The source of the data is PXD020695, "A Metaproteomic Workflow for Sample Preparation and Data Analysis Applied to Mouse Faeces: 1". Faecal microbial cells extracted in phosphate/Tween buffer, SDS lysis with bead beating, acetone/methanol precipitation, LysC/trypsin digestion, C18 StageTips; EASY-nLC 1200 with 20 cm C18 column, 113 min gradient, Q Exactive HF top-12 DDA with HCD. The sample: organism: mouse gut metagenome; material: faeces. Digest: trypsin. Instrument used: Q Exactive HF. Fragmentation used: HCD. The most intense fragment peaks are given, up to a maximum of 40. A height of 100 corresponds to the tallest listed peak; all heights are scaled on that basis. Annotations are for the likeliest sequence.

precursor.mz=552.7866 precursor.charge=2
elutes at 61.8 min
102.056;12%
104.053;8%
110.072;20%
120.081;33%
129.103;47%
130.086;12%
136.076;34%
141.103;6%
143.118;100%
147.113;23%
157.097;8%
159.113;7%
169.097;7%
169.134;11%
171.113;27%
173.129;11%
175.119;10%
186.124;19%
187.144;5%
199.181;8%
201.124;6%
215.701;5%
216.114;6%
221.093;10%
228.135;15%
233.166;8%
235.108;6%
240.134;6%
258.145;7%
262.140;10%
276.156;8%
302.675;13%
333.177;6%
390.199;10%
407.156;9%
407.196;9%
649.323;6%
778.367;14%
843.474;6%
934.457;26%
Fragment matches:
ion	m/z
a(2)	143.118
y(1)-H2O	129.103
b(2)	171.113
y(8)	934.457
y(1)	147.113
b(3)	228.135
y(6)	778.367
imm(E)	102.056
y(1)-NH3	130.086
y(3)	407.196
internal GV	157.097
imm(M)	104.053
y(2)	276.156
y(2)-H2O	258.145
y(5)	649.323
Peptide call: GIGVEELMEK
Conf.: confident
Elemental formula: C47H81N11O17S
Explained intensity: 54%
Bond coverage: 7 of 9
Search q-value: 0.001
Neutral mass: 1103.559 Da
Order not shown by the fragments: G1-I2, E6-L7